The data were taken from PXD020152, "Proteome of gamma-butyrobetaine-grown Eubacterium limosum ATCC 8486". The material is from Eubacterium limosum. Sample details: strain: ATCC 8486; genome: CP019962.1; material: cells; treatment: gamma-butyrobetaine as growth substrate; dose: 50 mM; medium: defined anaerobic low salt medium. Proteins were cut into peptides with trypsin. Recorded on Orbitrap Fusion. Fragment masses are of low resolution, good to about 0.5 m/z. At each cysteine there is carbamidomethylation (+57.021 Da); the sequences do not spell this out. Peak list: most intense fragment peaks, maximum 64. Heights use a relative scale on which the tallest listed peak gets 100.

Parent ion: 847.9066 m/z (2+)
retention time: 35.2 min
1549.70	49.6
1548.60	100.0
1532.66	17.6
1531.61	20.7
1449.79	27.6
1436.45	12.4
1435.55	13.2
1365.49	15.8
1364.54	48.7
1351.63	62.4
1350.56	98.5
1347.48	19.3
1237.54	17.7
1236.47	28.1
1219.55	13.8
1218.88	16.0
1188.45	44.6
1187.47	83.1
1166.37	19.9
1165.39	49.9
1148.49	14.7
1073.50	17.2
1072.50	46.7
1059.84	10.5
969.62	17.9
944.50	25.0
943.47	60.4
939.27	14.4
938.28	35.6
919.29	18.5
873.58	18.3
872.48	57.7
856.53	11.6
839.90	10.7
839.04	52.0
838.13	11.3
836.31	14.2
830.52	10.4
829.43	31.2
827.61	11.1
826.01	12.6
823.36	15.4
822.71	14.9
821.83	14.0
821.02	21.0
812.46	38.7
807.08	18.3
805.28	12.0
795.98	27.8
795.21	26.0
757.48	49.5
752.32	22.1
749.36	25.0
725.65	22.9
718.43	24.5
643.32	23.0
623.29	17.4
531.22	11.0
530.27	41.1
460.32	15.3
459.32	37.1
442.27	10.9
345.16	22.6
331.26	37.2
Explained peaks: 331.26 is y3; 459.32 is y4; 530.27 is y5; 643.32 is y6; 757.48 is y7; 872.48 is y8; 943.47 is y9; 1072.50 is y10; 1187.47 is y11; 1350.56 is y12; 1449.79 is y13; 345.16 is b3; 623.29 is b5; 752.32 is b6; 823.36 is b7; 938.28 is b8; 1165.39 is b10; 1236.47 is b11; 1364.54 is b12; 1435.55 is b13; 1548.60 is b14; 442.27 is y4-NH3; 805.28 is b7-H2O; 1148.49 is b10-NH3; 1347.48 is b12-NH3; 1531.61 is b14-NH3; 839.04 is p-H2O(2+); 460.32 is y4 iso1; 531.22 is y5 iso1; 873.58 is y8 iso1; 939.27 is b8 iso1; 944.50 is y9 iso1; 1073.50 is y10 iso1; 1166.37 is b10 iso1; 1188.45 is y11 iso1; 1237.54 is b11 iso1; 1351.63 is y12 iso1; 1365.49 is b12 iso1; 1436.45 is b13 iso1; 1532.66 is b14-NH3 iso1; 1549.70 is b14 iso1
Call: MNVYDEAN[Deamidated]NLAQALK
ID confidence: 98%
Next best: -
PTMs: deamidation on N8
Molecular formula: C72H115N19O26S
Monoisotopic mass: 1693.7981 Da
Cleavages seen: 13 of 14
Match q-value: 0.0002
Precursor neutral mass: 1693.799 Da
Order not shown by the fragments: M1-N2